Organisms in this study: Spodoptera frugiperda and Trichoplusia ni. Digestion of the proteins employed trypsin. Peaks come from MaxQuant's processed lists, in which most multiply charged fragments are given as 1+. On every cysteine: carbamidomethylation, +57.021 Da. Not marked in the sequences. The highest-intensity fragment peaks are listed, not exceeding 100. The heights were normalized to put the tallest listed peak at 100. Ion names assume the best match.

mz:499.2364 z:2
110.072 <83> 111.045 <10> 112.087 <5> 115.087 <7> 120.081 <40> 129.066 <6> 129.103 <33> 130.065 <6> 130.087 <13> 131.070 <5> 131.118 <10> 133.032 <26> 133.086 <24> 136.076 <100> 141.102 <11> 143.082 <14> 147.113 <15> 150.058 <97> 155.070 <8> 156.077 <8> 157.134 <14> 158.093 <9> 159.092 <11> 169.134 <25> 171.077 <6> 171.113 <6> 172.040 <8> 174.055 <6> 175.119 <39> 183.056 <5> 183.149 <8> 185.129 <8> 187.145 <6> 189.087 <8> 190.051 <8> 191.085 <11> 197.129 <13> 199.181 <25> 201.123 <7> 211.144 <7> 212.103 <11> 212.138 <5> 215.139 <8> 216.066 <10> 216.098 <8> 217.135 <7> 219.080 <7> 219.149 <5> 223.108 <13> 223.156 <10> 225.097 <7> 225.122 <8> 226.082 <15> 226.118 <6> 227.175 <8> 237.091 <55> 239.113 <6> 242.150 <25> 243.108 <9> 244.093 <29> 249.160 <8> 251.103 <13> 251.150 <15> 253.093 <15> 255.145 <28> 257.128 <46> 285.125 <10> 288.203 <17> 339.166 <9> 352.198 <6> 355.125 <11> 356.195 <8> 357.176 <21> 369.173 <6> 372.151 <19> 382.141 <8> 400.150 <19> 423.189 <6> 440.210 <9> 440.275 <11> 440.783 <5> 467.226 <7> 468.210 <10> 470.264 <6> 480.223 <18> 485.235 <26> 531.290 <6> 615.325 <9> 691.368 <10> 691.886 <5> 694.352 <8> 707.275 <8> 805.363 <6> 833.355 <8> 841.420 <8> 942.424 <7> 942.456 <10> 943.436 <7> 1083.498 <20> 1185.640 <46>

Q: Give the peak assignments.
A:
136.08,immonium Y
150.06,y1
219.08,y2-H2O
225.12,b2-NH3
237.09,y2
242.15,b2
339.17,b3-NH3
356.20,b3
357.18,internal NEI
372.15,internal QNE
382.14,y3-H2O
400.15,y3
467.23,b4-H2O
468.21,b4-NH3
485.24,b4

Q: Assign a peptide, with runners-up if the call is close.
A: IQNEIYSM
Reliability: 98%